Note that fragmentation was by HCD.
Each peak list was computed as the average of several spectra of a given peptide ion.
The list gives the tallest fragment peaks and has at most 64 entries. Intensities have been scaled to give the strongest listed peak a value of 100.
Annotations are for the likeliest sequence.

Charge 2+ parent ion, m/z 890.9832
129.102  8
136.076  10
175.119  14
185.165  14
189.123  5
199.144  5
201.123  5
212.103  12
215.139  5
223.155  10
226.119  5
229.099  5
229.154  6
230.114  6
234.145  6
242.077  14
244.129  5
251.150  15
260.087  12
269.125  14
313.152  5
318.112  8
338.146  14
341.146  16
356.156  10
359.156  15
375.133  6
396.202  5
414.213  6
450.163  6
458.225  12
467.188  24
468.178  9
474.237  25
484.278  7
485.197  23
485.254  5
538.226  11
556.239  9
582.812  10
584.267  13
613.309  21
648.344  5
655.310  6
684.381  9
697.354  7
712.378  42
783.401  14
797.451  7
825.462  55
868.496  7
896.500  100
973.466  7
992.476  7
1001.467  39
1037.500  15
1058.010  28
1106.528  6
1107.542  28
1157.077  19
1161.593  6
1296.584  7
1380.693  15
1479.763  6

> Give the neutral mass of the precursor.
The calculation (m/z − 1.00728) × 2 returns 1779.952 Da.

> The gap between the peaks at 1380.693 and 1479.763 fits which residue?
The distance between the peaks is 99.070, which fits the residue mass of valine (V), 99.068.

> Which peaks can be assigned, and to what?
189.123 -> y2 | 251.150 -> b2 | 414.213 -> b3 | 485.254 -> b4 | 613.309 -> b5 | 712.378 -> b6 | 825.462 -> b7 | 896.500 -> b8 | 582.812 -> b11++ | 1380.693 -> b13 | 1479.763 -> b14 | 396.202 -> b3-H2O | 223.155 -> a2 | 684.381 -> a6 | 868.496 -> a8 | 269.125 -> int(PNG) | 356.156 -> int(PNGS) | 485.197 -> int(PNGSE) | 584.267 -> int(PNGSEV) | 136.076 -> immonium Y

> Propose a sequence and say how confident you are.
{"HIYAQVIAPNGSEVLVA": 0.99}

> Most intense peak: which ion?
m/z 896.500 corresponds to b8, i.e. the first 8 residues (HIYAQVIA), charge 1+.

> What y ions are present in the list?
y2.

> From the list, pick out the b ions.
b2, b3, b4, b5, b6, b7, b8, b11, b13 and b14.